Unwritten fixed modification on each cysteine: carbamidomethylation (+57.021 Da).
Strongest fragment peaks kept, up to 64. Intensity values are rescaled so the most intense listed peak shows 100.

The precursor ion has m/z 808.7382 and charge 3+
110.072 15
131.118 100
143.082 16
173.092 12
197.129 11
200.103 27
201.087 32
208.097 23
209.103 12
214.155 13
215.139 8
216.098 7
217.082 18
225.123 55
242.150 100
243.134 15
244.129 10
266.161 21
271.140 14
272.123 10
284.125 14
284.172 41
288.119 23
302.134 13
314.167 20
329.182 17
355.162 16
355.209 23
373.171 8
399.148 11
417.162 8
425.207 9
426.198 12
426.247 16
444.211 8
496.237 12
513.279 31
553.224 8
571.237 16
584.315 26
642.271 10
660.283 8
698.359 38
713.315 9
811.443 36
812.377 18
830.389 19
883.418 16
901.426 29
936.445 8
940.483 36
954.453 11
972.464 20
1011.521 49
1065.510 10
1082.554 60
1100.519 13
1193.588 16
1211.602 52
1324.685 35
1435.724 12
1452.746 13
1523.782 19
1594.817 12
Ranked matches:
* LQSEAETAAAQLEAAELNASAAHK (confidence 0.99)
Error: -0.0 ppm
Explained intensity: 79%
Observed mass: 2423.193 Da
Residues whose order the peaks leave open: L1-Q2, E4-A8, H23-K24
Assigned peaks: 110.072 immonium H, 143.082 AA internal, 173.092 TA internal, 200.103 AQ internal, 201.087 EA internal, 209.103 AH internal, 214.155 a2, 215.139 LE-CO internal, 216.098 QS internal, 217.082 SE internal, 225.123 b2-NH3, 242.150 b2, 243.134 LE internal, 244.129 TAA internal, 266.161 y2-H2O, 271.140 AAQ internal, 272.123 EAA internal, 284.125 AET-H2O internal, 284.172 y2, 288.119 SEA internal, 302.134 AET internal, 329.182 b3, 355.209 y3, 373.171 AETA internal, 417.162 SEAE internal, 426.247 y4, 513.279 y5, 584.315 y6, 698.359 y7, 811.443 y8, 812.377 b8-H2O, 830.389 b8, 883.418 b9-H2O, 901.426 b9, 940.483 y9, 954.453 b10-H2O, 972.464 b10, 1011.521 y10, 1082.554 y11, 1100.519 b11, 1193.588 y12-H2O, 1211.602 y12, 1324.685 y13, 1435.724 y14-NH3, 1452.746 y14, 1523.782 y15, 1594.817 y16

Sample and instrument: The study covers Spodoptera frugiperda and Trichoplusia ni. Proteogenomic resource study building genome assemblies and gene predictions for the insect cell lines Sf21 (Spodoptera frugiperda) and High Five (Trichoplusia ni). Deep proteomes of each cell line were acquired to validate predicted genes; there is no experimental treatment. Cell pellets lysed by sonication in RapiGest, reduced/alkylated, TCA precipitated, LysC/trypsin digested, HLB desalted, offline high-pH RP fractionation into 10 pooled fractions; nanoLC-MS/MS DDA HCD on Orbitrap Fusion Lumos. Experimental condition: strain: Sf21; material: cells; extract: tryptic peptides, high pH reversed-phase prefractionated; method: MaxQuant Andromeda peak list, HCD FTMS. Protease: trypsin. Fragments with a clear isotope pattern were recalculated as singly charged ions.